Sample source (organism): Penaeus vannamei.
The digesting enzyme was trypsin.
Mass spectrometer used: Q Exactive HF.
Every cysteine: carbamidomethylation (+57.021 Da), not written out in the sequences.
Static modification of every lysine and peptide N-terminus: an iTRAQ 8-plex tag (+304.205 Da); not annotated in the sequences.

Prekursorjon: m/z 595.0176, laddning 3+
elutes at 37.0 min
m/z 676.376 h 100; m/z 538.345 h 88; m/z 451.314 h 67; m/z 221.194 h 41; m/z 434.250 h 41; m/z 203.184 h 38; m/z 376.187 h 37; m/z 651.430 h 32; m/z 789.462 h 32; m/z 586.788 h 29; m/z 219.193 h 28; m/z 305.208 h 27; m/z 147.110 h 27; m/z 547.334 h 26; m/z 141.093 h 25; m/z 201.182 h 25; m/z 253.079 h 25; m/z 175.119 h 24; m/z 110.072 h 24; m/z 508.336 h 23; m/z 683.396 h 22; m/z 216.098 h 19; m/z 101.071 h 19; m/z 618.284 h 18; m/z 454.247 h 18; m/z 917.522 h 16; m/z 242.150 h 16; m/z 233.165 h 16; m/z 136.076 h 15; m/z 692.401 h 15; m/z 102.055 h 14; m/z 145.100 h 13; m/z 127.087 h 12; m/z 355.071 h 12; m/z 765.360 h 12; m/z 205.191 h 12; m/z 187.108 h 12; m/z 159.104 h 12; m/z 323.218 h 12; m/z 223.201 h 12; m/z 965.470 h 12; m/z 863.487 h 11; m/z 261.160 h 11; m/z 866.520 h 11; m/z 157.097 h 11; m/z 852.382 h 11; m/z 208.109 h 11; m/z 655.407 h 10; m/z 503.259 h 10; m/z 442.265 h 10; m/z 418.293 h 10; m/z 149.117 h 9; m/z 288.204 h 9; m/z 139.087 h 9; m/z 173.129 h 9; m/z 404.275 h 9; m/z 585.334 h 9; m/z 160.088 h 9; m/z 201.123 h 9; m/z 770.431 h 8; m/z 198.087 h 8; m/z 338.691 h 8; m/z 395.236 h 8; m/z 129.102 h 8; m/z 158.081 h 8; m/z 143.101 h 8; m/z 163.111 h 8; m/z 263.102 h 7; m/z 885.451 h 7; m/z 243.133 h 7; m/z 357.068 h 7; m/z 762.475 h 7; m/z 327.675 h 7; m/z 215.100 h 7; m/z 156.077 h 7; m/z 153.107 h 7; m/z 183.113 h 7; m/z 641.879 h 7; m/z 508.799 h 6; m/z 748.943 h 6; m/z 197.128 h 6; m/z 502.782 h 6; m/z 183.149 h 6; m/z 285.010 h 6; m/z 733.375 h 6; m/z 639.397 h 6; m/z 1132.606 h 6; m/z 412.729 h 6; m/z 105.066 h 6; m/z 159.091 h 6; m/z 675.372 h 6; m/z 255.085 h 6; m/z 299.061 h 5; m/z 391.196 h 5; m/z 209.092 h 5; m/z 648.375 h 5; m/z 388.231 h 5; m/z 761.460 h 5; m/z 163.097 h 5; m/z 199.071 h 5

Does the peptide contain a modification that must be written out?
None to report.

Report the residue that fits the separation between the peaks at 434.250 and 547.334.
The gap comes to 113.084. The residue that fits is leucine or isoleucine (L/I), residue mass 113.084.

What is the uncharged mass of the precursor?
1782.031 Da, found by subtracting 1.00728 from the m/z and multiplying the difference by 3.

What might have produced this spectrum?
EIELQSQLSK (prob. 0.99)

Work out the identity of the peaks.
{"676.376": "b3", "538.345": "y2", "451.314": "y1", "434.250": "b1", "651.430": "y3", "789.462": "b4", "305.208": "intact tag", "547.334": "b2", "101.071": "Q immonium", "917.522": "b5", "102.055": "E immonium", "261.160": "y2-NH3++", "866.520": "y5", "1132.606": "b7", "648.375": "a3", "761.460": "a4"}

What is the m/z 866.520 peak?
For m/z 866.520, the assignment is y5: the last 5 residues (SQLSK), charge 1+.

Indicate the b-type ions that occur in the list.
b1, b2, b3, b4, b5 and b7.

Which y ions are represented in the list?
y1, y2, y3 and y5.

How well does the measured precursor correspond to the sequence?
By calculation the m/z is 595.0189, which means an error of -2.2 ppm.